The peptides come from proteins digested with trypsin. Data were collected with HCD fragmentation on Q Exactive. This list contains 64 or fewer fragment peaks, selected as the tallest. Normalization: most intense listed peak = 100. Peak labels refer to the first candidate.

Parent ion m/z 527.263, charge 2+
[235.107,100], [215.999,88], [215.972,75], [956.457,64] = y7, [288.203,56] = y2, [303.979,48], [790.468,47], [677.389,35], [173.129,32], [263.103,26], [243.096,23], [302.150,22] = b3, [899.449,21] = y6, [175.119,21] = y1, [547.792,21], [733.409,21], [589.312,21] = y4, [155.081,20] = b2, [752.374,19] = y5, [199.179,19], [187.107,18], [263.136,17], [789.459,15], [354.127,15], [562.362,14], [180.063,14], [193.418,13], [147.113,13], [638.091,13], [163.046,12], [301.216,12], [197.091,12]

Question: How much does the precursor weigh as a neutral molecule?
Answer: The neutral mass is 1052.511 Da, from (m/z − 1.00728) × 2.

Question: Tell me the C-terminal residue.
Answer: Arginine, symbol R.

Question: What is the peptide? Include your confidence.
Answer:
1. PGFYWDLR: confident, 99%

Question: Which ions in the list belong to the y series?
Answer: y1, y2, y4, y5, y6 and y7.